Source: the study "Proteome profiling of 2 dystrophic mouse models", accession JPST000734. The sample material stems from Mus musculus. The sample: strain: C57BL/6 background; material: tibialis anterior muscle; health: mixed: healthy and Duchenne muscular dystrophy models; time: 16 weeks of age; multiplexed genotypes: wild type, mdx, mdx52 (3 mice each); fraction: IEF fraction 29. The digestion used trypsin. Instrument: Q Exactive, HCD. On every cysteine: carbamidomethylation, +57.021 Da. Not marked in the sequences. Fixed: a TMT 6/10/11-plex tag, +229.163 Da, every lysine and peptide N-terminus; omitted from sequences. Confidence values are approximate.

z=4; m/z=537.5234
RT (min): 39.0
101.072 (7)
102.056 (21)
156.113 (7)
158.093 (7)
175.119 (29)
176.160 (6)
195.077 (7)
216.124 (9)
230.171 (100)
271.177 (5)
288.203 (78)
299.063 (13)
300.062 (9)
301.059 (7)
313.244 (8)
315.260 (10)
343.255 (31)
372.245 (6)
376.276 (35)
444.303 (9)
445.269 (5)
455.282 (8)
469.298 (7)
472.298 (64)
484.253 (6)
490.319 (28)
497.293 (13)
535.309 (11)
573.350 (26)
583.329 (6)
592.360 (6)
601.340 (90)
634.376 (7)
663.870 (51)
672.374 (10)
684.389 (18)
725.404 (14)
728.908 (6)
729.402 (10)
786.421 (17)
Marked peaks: y1 +K 376.276; y2 +N 490.319; b1 +L 343.255; b2 +E 472.298; b3 +E 601.340; b4 +A 672.374; b5 +G 729.402; b6 +G 786.421; b3-18 583.329; a1 315.260; a2 444.303; a3 573.350; Q immonium 101.072; E immonium 102.056; cleaved tag 230.171
Best match: LEEAGGATSAQIEM[Oxidation]NK and an aluminium ion in place of three protons (+23.958 Da), position not fixed by the fragments [90%]
Observed mass: 2146.064 Da